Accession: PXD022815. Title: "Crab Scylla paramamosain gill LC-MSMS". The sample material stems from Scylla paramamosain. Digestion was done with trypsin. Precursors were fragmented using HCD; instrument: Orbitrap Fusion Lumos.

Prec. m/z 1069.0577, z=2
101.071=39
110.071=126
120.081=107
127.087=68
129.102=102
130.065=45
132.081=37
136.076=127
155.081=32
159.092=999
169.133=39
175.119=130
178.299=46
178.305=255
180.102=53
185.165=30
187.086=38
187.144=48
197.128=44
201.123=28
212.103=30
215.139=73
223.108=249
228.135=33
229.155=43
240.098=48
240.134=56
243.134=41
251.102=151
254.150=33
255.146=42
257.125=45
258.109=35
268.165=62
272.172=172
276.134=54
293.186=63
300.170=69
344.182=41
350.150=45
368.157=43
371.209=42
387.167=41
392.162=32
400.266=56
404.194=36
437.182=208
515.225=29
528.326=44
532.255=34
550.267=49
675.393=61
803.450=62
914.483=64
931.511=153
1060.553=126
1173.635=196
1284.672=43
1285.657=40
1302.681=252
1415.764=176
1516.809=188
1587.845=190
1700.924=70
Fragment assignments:
175.12,y(1)+
272.17,y(2)+
400.27,y(3)+
528.33,y(4)+
675.39,y(5)+
803.45,y(6)+
931.51,y(7)+
1060.55,y(8)+
1173.64,y(9)+
1302.68,y(10)+
1415.76,y(11)+
1516.81,y(12)+
1587.85,y(13)+
1700.92,y(14)+
251.10,b(2)+
437.18,b(3)+
550.27,b(4)+
255.15,y(2)-NH3+
914.48,y(7)-NH3+
1284.67,y(10)-H2O+
1285.66,y(10)-NH3+
532.26,b(4)-H2O+
223.11,a(2)+
187.14,internal-TI-CO
197.13,internal-TI-H2O
215.14,internal-TI
240.10,internal-EQ-H2O
243.13,internal-IE
257.13,internal-QQ
258.11,internal-EQ
276.13,internal-QF
300.17,internal-WL
344.18,internal-TIE
350.15,internal-YW
371.21,internal-WLA
404.19,internal-QQF
101.07,immonium Q
120.08,immonium F
136.08,immonium Y
159.09,immonium W
Potential peptides:
1. SYWLATIELEQQFQKPR - 0.99
Modified residues: none | Molecular formula: C99H149N25O28 | Intensity explained: 77% | Cleavages seen: 15 of 16 | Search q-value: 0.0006